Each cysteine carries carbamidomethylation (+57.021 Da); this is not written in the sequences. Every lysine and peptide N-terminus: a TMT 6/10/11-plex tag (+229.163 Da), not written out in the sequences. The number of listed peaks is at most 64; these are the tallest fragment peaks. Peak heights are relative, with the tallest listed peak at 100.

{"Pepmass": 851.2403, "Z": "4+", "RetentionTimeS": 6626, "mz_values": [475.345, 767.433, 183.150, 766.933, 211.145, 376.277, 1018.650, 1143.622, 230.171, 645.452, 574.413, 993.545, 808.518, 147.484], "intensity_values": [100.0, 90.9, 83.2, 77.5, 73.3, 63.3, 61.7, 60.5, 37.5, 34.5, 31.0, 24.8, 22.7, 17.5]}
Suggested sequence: EEASELSSLKPQLDELGVPLYAVVK
Certainty: high
Competing matches: none
Calculated mass: 3400.9314 Da | Share of listed intensity explained: 90% | Cleavages seen: 8 of 24 | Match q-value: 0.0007 | Observed mass: 3400.932 Da
Explained peaks: 475.345 y(2) | 767.433 b(10) 2+ M+1 | 183.150 int. PL-CO | 766.933 b(10) 2+ | 211.145 int. PL | 376.277 y(1) | 1018.650 y(7) | 230.171 cleaved tag | 645.452 y(4) | 574.413 y(3) | 993.545 b(14) 2+ | 808.518 y(5)

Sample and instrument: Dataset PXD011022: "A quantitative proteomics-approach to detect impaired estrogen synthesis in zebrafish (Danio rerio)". The sample material stems from Danio rerio. The sample was digested using trypsin. Instrument for these spectra: Q Exactive.